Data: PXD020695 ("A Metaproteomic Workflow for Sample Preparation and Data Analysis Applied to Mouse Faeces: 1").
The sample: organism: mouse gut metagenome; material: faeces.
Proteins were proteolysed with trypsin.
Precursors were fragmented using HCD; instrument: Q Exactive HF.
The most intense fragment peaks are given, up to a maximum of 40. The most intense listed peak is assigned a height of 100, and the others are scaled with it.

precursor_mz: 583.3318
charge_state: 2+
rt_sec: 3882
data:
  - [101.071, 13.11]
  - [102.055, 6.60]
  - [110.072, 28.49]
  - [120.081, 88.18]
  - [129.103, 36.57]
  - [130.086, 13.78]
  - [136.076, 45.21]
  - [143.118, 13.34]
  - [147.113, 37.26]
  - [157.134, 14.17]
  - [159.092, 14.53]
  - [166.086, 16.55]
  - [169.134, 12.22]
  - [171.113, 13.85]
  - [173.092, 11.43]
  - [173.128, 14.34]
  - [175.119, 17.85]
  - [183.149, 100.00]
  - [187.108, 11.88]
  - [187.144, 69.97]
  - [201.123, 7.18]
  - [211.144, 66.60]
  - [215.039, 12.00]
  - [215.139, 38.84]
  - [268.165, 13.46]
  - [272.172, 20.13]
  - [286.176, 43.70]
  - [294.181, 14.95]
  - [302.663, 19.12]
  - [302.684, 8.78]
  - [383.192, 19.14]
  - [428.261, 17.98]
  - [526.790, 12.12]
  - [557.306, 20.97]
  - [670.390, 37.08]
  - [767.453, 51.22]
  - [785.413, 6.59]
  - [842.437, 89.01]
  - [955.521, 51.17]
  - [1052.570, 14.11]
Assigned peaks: immonium E at 102.055; y1 at 175.119; a2 at 183.149; b2 at 211.144; int PLG at 268.165; y2 at 272.172; int PLGD at 383.192; y4 at 428.261; y10²⁺ at 526.790; y5 at 557.306; y6 at 670.390; y7 at 785.413; y8 at 842.437; y9 at 955.521; y10 at 1052.570
Proposed sequence: LPLGDIEGVPR
Reliability: very strong, 99%
PTMs: none | Chemical formula: C52H88N14O16 | Calculated monoisotopic mass: 1164.6503 Da | Mass error: -1.1 ppm | Intensity explained: 43% | Bond coverage: 9 of 10 | Neutral mass: 1164.649 Da